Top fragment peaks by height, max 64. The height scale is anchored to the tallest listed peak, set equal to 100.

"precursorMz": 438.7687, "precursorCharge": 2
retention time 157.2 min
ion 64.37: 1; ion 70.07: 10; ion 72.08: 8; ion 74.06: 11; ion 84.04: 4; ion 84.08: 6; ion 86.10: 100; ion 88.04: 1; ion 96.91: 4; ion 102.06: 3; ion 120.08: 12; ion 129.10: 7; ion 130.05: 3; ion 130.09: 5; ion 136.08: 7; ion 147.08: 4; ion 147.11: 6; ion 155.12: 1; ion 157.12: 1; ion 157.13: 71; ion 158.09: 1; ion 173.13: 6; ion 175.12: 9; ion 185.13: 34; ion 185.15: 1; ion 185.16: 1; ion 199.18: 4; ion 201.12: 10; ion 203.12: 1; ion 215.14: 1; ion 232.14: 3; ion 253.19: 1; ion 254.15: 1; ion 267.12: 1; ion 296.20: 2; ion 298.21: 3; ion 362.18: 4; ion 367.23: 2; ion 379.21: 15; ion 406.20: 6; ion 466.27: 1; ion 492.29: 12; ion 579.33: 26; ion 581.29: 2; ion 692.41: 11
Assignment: ALLSIFGR (0.99)
Molecular formula: C41H69N11O10
Theoretical neutral mass: 875.5229 Da
Precursor error: -0.0 ppm
Intensity explained: 75%
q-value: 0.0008
Protein match: Transcription termination/antitermination protein NusG (nusG, A0A1U7J2J8)
Observed mass: 875.523 Da
Ions assigned:
- 86.10: Imm-L/I
- 120.08: Imm-F
- 157.13: a2
- 158.09: y1-NH3
- 173.13: int LS-CO
- 175.12: y1
- 185.13: b2
- 201.12: int LS
- 232.14: y2
- 298.21: b3
- 362.18: y3-NH3
- 367.23: b4-H2O
- 379.21: y3
- 492.29: y4
- 579.33: y5
- 692.41: y6

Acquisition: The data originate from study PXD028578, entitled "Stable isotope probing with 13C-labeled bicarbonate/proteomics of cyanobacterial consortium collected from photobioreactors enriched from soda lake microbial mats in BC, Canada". The biological material was derived from Phormidium sp. OSCR. Recorded for this sample: material: cell pellet; treatment: 13C-bicarbonate (2% 13C); setting: stirred photobioreactor, 16:8 h light:dark. The proteins had been digested by trypsin. Fragmentation: HCD; instrument: Q Exactive.